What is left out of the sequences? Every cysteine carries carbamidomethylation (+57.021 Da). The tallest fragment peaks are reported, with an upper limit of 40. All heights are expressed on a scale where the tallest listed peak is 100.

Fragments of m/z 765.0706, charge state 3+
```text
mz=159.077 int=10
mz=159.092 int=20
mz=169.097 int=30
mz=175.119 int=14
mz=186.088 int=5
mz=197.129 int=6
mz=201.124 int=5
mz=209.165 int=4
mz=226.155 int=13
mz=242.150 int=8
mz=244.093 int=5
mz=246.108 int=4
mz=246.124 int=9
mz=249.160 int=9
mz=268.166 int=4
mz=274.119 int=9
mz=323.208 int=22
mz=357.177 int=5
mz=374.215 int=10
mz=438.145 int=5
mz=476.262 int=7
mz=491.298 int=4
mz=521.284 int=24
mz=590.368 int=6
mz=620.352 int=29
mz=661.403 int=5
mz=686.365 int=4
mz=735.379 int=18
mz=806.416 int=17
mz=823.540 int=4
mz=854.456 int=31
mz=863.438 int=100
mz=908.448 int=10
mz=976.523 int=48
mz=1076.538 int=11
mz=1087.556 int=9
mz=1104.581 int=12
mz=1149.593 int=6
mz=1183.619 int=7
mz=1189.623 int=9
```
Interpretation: APPKPAVGQDDLQLGADVFAQR
Probability: 99%
Modified residues: none
Monoisotopic mass: 2292.1862 Da
Precursor error: +1.6 ppm
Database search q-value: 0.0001
Stretches of unproven order: A1-P2, P3-P5, A6-V7, G8-D11, A20-Q21
Labelled peaks:
* 169.097 = b2
* 175.119 = y1
* 186.088 = int. GQ
* 226.155 = int. PK
* 242.150 = int. LQ
* 244.093 = int. QD
* 268.166 = int. PAV
* 323.208 = int. PPK
* 357.177 = int. DLQ
* 374.215 = y3
* 491.298 = b5
* 521.284 = y4
* 590.368 = int. PPKPAV
* 620.352 = y5
* 661.403 = b7
* 735.379 = y6
* 806.416 = y7
* 863.438 = y8
* 976.523 = y9
* 1076.538 = b11
* 1087.556 = y10-NH3
* 1104.581 = y10
* 1189.623 = b12

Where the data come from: Digest: trypsin. Acquired on Q Exactive.